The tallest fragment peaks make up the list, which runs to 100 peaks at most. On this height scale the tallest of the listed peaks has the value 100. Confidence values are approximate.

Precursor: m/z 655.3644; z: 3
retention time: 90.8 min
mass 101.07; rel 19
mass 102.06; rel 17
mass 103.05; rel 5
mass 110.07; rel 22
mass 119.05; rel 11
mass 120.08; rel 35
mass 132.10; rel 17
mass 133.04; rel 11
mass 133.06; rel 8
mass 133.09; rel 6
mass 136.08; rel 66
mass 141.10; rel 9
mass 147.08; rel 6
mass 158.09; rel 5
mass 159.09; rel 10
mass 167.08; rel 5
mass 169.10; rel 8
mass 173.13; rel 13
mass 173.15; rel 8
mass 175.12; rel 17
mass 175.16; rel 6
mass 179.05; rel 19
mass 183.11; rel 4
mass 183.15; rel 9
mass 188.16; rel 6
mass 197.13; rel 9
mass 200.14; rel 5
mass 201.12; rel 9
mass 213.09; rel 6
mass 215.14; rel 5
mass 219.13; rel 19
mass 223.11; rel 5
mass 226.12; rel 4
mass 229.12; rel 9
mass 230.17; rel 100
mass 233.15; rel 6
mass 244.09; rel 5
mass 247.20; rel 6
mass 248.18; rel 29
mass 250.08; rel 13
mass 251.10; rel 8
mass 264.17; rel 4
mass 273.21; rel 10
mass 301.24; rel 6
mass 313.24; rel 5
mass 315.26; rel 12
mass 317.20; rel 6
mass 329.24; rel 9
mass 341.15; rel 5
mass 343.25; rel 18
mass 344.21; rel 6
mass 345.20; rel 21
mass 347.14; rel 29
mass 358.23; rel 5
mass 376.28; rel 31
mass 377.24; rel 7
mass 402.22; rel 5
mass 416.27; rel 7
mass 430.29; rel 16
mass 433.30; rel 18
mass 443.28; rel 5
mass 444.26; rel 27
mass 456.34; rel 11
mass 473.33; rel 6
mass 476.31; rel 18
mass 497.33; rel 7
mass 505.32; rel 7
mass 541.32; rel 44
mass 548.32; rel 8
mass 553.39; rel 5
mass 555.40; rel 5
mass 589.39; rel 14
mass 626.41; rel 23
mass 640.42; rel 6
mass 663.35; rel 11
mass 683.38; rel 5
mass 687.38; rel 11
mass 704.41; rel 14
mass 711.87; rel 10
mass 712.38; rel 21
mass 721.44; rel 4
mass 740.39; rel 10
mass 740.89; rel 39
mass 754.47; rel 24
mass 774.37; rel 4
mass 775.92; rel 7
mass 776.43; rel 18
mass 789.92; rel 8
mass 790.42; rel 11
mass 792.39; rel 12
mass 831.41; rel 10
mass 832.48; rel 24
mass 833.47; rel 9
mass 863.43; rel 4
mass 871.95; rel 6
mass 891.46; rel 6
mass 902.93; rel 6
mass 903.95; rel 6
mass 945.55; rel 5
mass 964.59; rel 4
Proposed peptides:
* (+229.16)-FVIDQLQVEDDGK(+229.16) (99%)
Formula: C82[13C]8H144N18[15N]2O28
Calculated monoisotopic mass: 1963.0668 Da
Error: +2.3 ppm
Matched intensity: 27%
Bond coverage: 12 of 12
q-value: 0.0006
From protein: Polymeric immunoglobulin receptor (PIGR, A0A9L0T780)
Measured neutral mass: 1963.071 Da
Termini: one end was not made by the enzyme
Assigned peaks: {"imm(Q)": 101.07, "imm(E)": 102.06, "imm(F)": 120.08, "intact tag": 230.17, "y1": 376.28, "b1": 377.24, "y2-NH3": 416.27, "y2": 433.30, "b2": 476.31, "y3": 548.32, "b3": 589.39, "y4": 663.35, "b4": 704.41, "y5-H2O": 774.37, "y5": 792.39, "b5": 832.48, "y6": 891.46, "b6": 945.55}

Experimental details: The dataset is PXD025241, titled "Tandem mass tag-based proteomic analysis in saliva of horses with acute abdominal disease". Species: Equus caballus. The study asks how the salivary proteome of horses changes with acute abdominal disease, to find possible biomarkers. Saliva from diseased horses and healthy horses was labelled with TMT 6-plex and run in multiplexed sets, each containing a pooled internal standard. Protease for the digest: trypsin. Analysis was carried out on Q Exactive Plus.